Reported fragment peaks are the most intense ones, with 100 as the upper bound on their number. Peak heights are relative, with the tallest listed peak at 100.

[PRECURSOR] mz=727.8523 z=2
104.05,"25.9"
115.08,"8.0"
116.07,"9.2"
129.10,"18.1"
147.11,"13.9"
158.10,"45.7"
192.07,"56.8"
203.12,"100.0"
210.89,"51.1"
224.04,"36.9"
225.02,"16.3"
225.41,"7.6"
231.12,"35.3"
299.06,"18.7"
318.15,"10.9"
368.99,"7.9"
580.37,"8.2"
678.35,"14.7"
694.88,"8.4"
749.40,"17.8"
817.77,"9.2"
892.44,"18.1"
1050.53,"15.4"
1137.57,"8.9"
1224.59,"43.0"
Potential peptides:
1. MVSSGTE(+14.02)ATMSALR (0.40)
Neutral mass: 1453.690 Da
What each peak is: [(104.05, "imm(M)"), (203.12, "a2"), (231.12, "b2"), (318.15, "b3"), (678.35, "y6"), (749.40, "y7"), (892.44, "y8"), (1050.53, "y10"), (1137.57, "y11"), (1224.59, "y12")]

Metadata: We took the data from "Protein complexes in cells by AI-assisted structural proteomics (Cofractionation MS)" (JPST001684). The origin of the sample is Bacillus subtilis subsp. subtilis str. 168. The proteins had been digested by trypsin. The data come from Q Exactive.